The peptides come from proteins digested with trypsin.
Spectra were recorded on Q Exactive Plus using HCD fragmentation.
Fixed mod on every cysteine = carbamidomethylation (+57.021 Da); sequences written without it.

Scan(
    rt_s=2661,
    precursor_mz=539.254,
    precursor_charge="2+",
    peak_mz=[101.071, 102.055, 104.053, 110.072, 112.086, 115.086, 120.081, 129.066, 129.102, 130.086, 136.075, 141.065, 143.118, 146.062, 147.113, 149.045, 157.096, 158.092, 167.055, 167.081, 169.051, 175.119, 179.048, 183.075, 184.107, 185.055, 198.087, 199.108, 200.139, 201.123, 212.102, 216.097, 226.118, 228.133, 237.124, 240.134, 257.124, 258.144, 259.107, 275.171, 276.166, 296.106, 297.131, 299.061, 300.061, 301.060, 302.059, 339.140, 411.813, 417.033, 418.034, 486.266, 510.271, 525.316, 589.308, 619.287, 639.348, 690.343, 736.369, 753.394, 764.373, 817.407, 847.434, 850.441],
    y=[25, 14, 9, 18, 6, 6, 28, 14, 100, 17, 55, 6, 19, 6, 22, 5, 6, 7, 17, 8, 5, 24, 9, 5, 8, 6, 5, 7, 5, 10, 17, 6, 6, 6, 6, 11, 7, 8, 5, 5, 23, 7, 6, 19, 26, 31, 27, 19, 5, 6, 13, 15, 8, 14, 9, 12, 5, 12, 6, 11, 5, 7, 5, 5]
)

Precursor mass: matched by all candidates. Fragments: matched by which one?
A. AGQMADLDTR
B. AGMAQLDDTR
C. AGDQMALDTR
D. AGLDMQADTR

The answer is AGQMADLDTR, option A.

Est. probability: 0.98
Annotated peaks: a2 (101.071), imm. M (104.053), imm. R-NH3 (112.086), b2 (129.066), y1-NH3 (158.092), y1 (175.119), b3 (257.124), y2 (276.166), y4-H2O (486.266), y6 (690.343)